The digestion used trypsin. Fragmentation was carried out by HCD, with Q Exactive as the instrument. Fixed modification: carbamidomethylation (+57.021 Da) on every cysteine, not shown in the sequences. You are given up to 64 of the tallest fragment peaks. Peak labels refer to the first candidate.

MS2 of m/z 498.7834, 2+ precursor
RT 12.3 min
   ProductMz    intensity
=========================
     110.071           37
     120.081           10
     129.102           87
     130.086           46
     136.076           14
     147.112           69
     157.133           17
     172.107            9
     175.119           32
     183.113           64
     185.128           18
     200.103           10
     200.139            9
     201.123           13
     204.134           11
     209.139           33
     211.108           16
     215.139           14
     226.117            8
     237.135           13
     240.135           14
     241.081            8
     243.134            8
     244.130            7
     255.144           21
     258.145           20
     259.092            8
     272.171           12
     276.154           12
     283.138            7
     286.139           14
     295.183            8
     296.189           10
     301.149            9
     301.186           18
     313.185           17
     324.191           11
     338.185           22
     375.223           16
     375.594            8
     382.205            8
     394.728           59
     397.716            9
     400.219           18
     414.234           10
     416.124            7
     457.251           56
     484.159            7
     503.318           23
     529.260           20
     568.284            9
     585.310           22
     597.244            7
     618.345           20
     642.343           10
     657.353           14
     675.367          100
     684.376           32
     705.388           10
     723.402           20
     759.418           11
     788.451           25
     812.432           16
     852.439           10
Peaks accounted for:
m/z 157.133: a2
m/z 175.119: y1
m/z 185.128: b2
m/z 313.185: b3
m/z 457.251: y4
m/z 568.284: y5-NH3
m/z 585.310: y5
m/z 684.376: y6
m/z 812.432: y7
Matches:
1. LAQVQPQGR: 0.99
Formula: C42H73N15O13
Calculated monoisotopic mass: 995.5512 Da
Precursor error: +1.0 ppm
Matched intensity: 17%
Cleavages seen: 5 of 8
Residues the ladder does not order: L1-A2, P6-G8